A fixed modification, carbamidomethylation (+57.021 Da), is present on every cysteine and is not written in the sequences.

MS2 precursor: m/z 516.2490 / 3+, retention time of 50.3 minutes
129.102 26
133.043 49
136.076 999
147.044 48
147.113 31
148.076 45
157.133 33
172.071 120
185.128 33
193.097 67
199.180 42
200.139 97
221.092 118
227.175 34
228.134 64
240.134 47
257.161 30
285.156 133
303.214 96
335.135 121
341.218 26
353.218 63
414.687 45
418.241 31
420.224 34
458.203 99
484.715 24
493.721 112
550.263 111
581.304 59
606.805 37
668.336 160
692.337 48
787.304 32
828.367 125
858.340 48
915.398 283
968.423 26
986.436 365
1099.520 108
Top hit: YGNLLASCSYDRK
Confidence in the match: 0.99
Mods: only the fixed ones | Elemental formula: C66H103N19O22S | Precursor mass error: +0.4 ppm | Share of listed intensity explained: 91% | Bond coverage: 12 of 12 | Protein: Protein SEC13 homolog (LOC113505023, A0A7E5WRE9) | Protein positions: 70-82 | Protein's organism: Trichoplusia ni | Precursor neutral mass: 1545.725 Da | Residues the ladder does not order: none
Explained peaks: y1-H2O (129.102), C(cam) immonium (133.043), Y immonium (136.076), y1 (147.113), int LA-CO (157.133), int GN (172.071), int LA (185.128), a2 (193.097), int LL-CO (199.180), int NL-CO (200.139), b2 (221.092), int LL (227.175), int NL (228.134), int GNL (285.156), y2 (303.214), b3 (335.135), int NLL (341.218), y6 2+ (414.687), y3 (418.241), y7 2+ (458.203), y8-H2O 2+ (484.715), y8 2+ (493.721), y9 2+ (550.263), y4 (581.304), y10 2+ (606.805), y5 (668.336), y12 2+ (692.337), y6 (828.367), y7 (915.398), y8-H2O (968.423), y8 (986.436), y9 (1099.520)

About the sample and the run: Organism: Trichoplusia ni. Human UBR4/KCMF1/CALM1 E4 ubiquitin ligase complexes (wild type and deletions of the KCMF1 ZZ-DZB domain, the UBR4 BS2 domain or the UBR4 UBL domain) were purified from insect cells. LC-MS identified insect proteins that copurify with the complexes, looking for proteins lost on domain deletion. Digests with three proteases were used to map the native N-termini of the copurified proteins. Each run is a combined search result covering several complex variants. Experimental condition: strain: High Five cells; material: purified recombinant human UBR4/KCMF1/CALM1 complex with copurified insect proteins; extract: HisTrap affinity and size-exclusion purification. The enzyme used for digestion was trypsin. Note that the data were acquired on Orbitrap Exploris 480 with HCD fragmentation.